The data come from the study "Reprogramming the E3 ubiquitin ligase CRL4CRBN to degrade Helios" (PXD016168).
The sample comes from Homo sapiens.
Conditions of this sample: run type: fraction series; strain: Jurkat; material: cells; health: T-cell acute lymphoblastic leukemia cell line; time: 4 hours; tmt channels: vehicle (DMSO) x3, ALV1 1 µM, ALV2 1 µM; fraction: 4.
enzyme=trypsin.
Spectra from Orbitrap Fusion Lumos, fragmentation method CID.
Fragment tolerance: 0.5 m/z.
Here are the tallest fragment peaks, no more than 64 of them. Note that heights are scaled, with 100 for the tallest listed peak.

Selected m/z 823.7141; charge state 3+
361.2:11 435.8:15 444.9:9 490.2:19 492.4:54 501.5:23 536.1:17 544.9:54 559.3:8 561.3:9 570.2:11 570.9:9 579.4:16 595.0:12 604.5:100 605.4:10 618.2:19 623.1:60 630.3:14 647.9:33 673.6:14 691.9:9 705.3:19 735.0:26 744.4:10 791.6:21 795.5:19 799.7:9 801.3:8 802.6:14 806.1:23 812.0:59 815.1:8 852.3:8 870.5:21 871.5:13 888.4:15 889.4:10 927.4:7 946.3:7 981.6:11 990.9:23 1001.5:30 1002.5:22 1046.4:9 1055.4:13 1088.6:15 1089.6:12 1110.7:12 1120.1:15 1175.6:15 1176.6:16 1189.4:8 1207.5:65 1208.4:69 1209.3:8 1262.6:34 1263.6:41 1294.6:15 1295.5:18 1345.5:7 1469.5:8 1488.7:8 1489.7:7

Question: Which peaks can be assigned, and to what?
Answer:
604.5: y11++
1207.5: y11
623.1: b11-H2O++
544.9: b9++
1262.6: b11
647.9: y12++
1001.5: b8
735.0: y14++
501.5: b8++
990.9: b18++
1002.5: b8 13C
870.5: b7-H2O
791.6: y15++
618.2: y6
490.2: y4
705.3: y7
888.4: b7
1175.6: b10
1088.6: b9
1294.6: y12
630.3: b4
1055.4: b19++
1089.6: b9 13C
1110.7: b20-H2O++
981.6: b18-H2O++
361.2: y3
889.4: b7 13C
744.4: b5
561.3: y5
444.9: b7++
559.3: b3
1189.4: y11-H2O
852.3: y8
1488.7: b13
801.3: b6
1489.7: b13 13C

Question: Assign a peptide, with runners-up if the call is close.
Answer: (tmt)-TDLANGSLSSSPEEM(ox)SGAEEGR - almost certain

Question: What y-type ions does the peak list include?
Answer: y3, y4, y5, y6, y7, y8, y11, y12, y14 and y15.

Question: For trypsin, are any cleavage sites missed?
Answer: The peptide contains none.

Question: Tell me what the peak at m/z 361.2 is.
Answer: The peak at m/z 361.2 belongs to y3, i.e. the last 3 residues (EGR), charge 1+.

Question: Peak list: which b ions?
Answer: b3, b4, b5, b6, b7, b8, b9, b10, b11, b13, b18 and b19.